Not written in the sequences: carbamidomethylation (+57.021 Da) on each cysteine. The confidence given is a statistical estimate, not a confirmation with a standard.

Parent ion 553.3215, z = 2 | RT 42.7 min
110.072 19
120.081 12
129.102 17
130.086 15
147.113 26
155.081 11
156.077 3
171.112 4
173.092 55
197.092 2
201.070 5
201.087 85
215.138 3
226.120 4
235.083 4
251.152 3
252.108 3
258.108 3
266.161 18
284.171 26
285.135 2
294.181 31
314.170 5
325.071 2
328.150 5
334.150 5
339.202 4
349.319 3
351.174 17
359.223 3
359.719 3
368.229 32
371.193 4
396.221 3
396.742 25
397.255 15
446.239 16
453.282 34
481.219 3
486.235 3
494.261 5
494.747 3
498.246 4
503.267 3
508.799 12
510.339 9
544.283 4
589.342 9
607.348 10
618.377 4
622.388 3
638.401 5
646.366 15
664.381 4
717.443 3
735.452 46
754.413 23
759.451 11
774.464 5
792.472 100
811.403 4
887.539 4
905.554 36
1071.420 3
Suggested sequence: AELGPQLLHK (prob. 0.99)
Mods: none; Monoisotopic mass: 1104.6291 Da; Precursor error: -0.6 ppm; Share of listed intensity explained: 73%; Backbone bonds with an ion: 8 of 9; Source protein: COMM domain-containing protein 8 (COMMD8, Q9NX08); Observed mass: 1104.628 Da
Labelled peaks: y1+ +K 147.113, y2+ +H 284.171, y3+ +L 397.255, y4+ +L 510.339, y5+ +Q 638.401, y6+ +P 735.452, y6++ 368.229, y7+ +G 792.472, y7++ 396.742, y8+ +L 905.554, y8++ 453.282, b2+ +AE 201.087, b3+ +L 314.170, b4+ +G 371.193, y1-H2O+ 129.102, y1-NH3+ 130.086, y2-H2O+ 266.161, y6-NH3++ 359.719, y9-H2O++ 508.799, a2+ 173.092, internal GP 155.081, internal LG 171.112, internal PQ 226.120, internal LH 251.152, internal PQL 339.202, internal LGPQ 396.221, internal PQLLH 589.342, H immonium 110.072

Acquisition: In terms of species, the sample is from Homo sapiens. The fragments were produced by HCD.